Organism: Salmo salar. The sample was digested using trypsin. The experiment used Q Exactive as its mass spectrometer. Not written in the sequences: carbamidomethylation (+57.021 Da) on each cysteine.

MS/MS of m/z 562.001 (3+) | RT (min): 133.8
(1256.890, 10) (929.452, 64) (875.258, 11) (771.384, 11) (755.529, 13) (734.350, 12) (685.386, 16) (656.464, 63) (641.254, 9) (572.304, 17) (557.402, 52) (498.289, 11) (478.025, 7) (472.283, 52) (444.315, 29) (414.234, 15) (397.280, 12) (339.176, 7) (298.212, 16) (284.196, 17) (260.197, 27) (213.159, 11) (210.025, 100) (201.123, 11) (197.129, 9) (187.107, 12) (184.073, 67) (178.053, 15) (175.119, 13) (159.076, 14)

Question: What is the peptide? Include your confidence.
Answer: SALKGDLEDVVLALLK
Posterior probability: 99%

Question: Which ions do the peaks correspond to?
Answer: 159.076 [b2]; 213.159 [internal-VL]; 260.197 [y2]; 284.196 [internal-VLA]; 298.212 [internal-LAL]; 397.280 [internal-VLAL]; 414.234 [internal-LKGD]; 444.315 [y4]; 557.402 [y5]; 572.304 [b6]; 656.464 [y6]; 685.386 [b7]; 755.529 [y7]; 929.452 [b9]

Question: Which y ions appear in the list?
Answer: y2, y4, y5, y6 and y7.

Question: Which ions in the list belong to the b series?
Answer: b2, b6, b7 and b9.